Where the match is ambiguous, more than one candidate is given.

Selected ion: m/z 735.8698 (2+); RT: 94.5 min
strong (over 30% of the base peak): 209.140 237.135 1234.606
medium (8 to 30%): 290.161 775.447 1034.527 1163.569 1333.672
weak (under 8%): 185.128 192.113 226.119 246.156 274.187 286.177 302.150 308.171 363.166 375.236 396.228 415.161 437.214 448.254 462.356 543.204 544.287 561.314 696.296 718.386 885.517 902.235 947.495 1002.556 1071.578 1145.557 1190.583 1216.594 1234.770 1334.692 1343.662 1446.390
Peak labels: y2 +VR (274.187), y3 +T (375.236), y4 +W (561.314), y6 +TI (775.447), y8 +GD (947.495), y9 +S (1034.527), y10 +E (1163.569), y11 +A (1234.606), y12 +V (1333.672), b2 +HV (237.135), b3 +A (308.171), b4 +E (437.214), b7 +SGD (696.296), y4-NH3 (544.287), y10-H2O (1145.557), y11-H2O (1216.594), b3-H2O (290.161), a2 (209.140)
Putative peptide: HVAESGDTIWTVR
Confidence: high
Modifications: none; Chemical formula: C64H99N19O21; Precursor error: -0.8 ppm; Share of listed intensity explained: 85%; Bonds covered: 9 of 12; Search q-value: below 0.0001; Protein: Sulfite reductase, dissimilatory-type, beta subunit (dsrB-1, Q8KE39); Species: Chlorobaculum tepidum; Precursor neutral mass: 1469.725 Da; Stretches of unproven order: G6-D7, T8-I9, V12-R13

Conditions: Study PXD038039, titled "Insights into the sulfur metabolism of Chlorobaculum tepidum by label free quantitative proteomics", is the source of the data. The sample analysed here came from Chlorobaculum tepidum TLS. The sample: material: whole cell lysate; time: 40 hours post incubation. The protease used was trypsin. How were the ions fragmented? By HCD.